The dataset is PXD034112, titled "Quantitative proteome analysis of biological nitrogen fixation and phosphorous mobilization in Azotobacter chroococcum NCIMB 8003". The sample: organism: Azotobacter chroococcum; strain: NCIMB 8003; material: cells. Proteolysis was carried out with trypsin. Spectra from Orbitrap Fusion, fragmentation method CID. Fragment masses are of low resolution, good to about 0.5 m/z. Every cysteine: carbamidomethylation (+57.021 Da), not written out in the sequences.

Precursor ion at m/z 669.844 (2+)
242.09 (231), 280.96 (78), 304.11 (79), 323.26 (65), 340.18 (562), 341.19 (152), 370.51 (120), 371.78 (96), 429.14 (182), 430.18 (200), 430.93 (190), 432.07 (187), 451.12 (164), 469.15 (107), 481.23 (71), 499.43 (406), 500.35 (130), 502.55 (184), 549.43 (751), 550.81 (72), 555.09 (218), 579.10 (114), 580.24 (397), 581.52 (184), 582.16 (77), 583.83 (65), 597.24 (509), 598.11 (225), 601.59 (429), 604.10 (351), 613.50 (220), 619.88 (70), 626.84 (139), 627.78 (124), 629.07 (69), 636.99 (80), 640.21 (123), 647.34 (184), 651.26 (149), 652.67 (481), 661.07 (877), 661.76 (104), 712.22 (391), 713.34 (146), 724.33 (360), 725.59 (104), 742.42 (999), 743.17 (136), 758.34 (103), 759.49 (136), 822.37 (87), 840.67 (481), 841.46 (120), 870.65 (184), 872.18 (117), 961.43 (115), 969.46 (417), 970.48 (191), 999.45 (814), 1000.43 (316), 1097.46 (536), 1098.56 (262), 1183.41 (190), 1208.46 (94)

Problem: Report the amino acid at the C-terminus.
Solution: Histidine, H.

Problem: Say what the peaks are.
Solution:
mz,ion
742.42,b6
661.07,p-H2O++
999.45,b8
549.43,y9++
340.18,y3
1097.46,y9
597.24,y5
969.46,y8
499.43,b4
580.24,y5-NH3
712.22,y6
1000.43,b8 iso1
1098.56,y9 iso1
242.09,b2
598.11,y5 iso1
613.50,y10++
970.48,y8 iso1
451.12,y4-H2O
713.34,y6 iso1
500.35,b4 iso1
469.15,y4
371.78,b6++
822.37,y7-H2O
481.23,b4-H2O

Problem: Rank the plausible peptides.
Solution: IQKEKDQEPSH - 0.99

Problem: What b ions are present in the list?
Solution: b2, b4, b6 and b8.

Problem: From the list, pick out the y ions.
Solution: y3, y4, y5, y6, y8, y9 and y10.

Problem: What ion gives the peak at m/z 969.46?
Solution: The peak at m/z 969.46 is assigned to y8, which represents the last 8 residues (EKDQEPSH), charge 1+.